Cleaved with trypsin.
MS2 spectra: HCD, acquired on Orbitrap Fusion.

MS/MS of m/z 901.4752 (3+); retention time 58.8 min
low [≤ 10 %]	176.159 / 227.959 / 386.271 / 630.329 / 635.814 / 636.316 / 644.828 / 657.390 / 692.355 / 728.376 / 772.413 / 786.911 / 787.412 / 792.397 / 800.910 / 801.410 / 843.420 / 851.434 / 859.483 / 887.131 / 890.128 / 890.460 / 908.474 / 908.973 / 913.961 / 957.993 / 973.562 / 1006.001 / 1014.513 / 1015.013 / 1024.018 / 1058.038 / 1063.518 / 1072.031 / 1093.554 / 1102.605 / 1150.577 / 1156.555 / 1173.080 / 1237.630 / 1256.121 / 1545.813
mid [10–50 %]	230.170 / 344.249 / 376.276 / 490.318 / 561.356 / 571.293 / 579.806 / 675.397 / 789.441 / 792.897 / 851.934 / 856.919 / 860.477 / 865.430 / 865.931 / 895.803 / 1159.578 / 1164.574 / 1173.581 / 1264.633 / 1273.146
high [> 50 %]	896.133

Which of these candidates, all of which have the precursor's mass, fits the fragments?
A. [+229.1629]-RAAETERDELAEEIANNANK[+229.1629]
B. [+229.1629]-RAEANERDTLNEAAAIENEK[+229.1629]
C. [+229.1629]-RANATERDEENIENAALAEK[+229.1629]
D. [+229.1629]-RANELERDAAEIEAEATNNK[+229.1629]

A, namely [+229.1629]-RAAETERDELAEEIANNANK[+229.1629].

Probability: 99%
Fragment matches:
m/z 376.276: y1
m/z 490.318: y2
m/z 561.356: y3
m/z 675.397: y4
m/z 789.441: y5
m/z 860.477: y6
m/z 973.562: y7
m/z 1102.605: y8
m/z 908.474: y14++
m/z 386.271: b1
m/z 657.390: b4
m/z 579.806: b8++
m/z 800.910: b12++
m/z 865.430: b13++
m/z 1014.513: b16++
m/z 772.413: y5-NH3
m/z 1015.013: y16-NH3++
m/z 571.293: b8-NH3++
m/z 635.814: b9-NH3++
m/z 692.355: b10-NH3++
m/z 792.397: b12-NH3++
m/z 856.919: b13-NH3++
m/z 1006.001: b16-NH3++
m/z 895.803: prec-NH3+++
m/z 230.170: cleaved tag
m/z 636.316: b9-NH3++ iso1
m/z 801.410: b12++ iso1
m/z 865.931: b13++ iso1
m/z 908.973: y14++ iso1